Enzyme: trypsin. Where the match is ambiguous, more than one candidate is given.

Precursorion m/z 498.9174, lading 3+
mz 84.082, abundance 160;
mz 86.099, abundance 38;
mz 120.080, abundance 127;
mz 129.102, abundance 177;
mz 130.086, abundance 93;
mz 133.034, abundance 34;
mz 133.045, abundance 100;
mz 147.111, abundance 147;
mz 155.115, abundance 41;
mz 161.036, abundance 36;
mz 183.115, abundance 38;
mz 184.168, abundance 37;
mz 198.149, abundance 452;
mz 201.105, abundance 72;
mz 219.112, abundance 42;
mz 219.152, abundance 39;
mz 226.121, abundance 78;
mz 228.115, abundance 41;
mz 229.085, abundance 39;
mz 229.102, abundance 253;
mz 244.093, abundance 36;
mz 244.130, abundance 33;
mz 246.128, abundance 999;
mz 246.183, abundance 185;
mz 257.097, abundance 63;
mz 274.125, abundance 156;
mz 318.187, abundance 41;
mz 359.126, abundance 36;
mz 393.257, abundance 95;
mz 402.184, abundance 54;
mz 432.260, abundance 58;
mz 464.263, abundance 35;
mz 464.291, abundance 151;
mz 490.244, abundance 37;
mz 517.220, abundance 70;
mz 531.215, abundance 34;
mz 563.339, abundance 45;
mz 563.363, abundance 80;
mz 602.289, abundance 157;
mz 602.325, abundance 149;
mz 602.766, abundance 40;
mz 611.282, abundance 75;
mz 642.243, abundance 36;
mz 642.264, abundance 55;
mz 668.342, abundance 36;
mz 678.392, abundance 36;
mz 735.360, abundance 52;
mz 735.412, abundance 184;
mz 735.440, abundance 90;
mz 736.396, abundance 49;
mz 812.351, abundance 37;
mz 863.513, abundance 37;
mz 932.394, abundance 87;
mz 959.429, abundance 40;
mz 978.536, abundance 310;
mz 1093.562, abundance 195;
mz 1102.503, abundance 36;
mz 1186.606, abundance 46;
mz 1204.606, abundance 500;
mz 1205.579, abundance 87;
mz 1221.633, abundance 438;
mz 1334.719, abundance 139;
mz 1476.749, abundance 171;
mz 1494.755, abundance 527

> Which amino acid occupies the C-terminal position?
Lysine, K.

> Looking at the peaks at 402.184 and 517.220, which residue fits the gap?
They sit 115.036 apart, and that matches aspartate (D) (residue mass 115.027).

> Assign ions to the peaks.
y1 (147.111), y2 (246.183), y3 (393.257), y4 (464.291), y5 (563.363), y6 (678.392), y7 (735.412), y8 (863.513), y8^2+ (432.260), y9 (978.536), y10 (1093.562), y11 (1221.633), y12 (1334.719), b2 (274.125), b3 (402.184), b4 (517.220), b8 (932.394), b10 (1102.503), y1-H2O (129.102), y1-NH3 (130.086), y11-NH3 (1204.606), y11-H2O^2+ (602.325), a1 (133.045), a2 (246.128), parent (1494.755), AF internal (219.112), QD internal (244.093), DK internal (244.130), VAF internal (318.187), QDD internal (359.126), Imm-K-NH3 (84.082), Imm-L/I (86.099), Imm-F (120.080)

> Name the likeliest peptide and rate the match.
1. C[+57.0215]LQDDKGDVAFVK [firm, 99%]

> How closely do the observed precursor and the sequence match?
The calculated m/z comes out at 498.9134, for an error of +8.0 ppm.